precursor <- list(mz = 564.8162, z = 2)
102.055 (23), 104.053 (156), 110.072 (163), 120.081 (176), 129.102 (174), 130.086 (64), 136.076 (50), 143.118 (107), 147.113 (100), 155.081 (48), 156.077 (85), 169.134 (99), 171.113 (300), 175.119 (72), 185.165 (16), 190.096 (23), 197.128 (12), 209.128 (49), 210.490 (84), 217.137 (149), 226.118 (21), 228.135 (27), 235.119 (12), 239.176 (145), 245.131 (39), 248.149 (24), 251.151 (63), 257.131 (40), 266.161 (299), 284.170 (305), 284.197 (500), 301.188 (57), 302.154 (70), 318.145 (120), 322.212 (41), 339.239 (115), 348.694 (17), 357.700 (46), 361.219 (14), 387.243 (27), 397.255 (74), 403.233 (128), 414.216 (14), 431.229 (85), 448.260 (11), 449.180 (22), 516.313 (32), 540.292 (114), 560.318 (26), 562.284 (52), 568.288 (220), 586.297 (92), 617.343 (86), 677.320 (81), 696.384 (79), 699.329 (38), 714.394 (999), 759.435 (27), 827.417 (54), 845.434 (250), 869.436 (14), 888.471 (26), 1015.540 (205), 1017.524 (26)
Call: IGIMPGYIHK
Estimated probability: 99%
PTMs: none | Molecular formula: C53H85N13O12S | Matched intensity: 70% | Bonds covered: 9 of 9 | Protein match: Succinate--CoA ligase [ADP-forming] subunit alpha (sucD, P80865)
Matched peaks: 714.394 is y(6); 284.197 is b(3); 284.170 is y(2); 171.113 is b(2); 266.161 is y(2)-H2O; 845.434 is y(7); 568.288 is internal-PGYIH; 1015.540 is y(9); 129.102 is y(1)-H2O; 110.072 is imm H; 104.053 is imm M; 217.137 is internal-IM-CO; 318.145 is internal-PGY; 143.118 is a(2); 147.113 is y(1); 617.343 is y(5); 431.229 is internal-PGYI; 397.255 is y(3); 302.154 is internal-GIM; 130.086 is y(1)-NH3; 251.151 is internal-IH; 136.076 is imm Y; 155.081 is internal-PG; 357.700 is y(6)²⁺; 245.131 is internal-IM; 560.318 is y(4); 414.216 is internal-YIH

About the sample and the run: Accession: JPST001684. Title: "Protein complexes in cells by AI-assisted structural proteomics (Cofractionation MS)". Organism: Bacillus subtilis subsp. subtilis str. 168. Sample conditions: strain: 168. Digestion of the proteins employed trypsin. Instrument | Q Exactive.